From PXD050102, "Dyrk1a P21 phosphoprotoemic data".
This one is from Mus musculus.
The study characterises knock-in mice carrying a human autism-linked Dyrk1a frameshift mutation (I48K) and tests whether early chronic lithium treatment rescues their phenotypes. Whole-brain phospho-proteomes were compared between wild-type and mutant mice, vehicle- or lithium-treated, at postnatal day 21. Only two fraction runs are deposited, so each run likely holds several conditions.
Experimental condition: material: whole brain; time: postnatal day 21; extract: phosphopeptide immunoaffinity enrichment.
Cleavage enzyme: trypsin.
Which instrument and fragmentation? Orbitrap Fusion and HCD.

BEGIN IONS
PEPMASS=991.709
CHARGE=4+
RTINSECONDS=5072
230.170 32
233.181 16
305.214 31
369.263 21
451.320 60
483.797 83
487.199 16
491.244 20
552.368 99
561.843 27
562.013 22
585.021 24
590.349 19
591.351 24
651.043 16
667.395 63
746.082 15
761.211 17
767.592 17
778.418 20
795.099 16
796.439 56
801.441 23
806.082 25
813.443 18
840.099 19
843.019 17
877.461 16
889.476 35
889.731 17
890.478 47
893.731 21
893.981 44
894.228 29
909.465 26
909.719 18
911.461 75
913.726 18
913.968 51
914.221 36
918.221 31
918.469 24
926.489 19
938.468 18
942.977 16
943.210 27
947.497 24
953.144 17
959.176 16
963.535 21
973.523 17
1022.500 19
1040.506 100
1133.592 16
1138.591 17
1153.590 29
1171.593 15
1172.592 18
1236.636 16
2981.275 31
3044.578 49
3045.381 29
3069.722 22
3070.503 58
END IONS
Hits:
1) (+304.21)-K(+304.21)NDGVK(+304.21)ES(+79.97)S(+79.97)ES(+79.97)TNTT(+79.97)IEDEDTK(+304.21) (prob. 20%)
2) (+304.21)-K(+304.21)NDGVK(+304.21)ES(+79.97)S(+79.97)EST(+79.97)NTT(+79.97)IEDEDTK(+304.21) (prob. 10%)
3) (+304.21)-K(+304.21)NDGVK(+304.21)ES(+79.97)SES(+79.97)T(+79.97)NTT(+79.97)IEDEDTK(+304.21) (prob. 10%)
4) (+304.21)-K(+304.21)NDGVK(+304.21)ESS(+79.97)ES(+79.97)T(+79.97)NTT(+79.97)IEDEDTK(+304.21) (prob. 10%)
Annotation under the best match:
305.214  intact tag
369.263  b1++
451.320  y1+
483.797  b3++
552.368  y2+
561.843  b5++
562.013  b7+++
667.395  y3+
796.439  y4+
911.461  y5+
1022.500  y6-H2O+
1040.506  y6+
1153.590  y7+
1236.636  y8-H3PO4+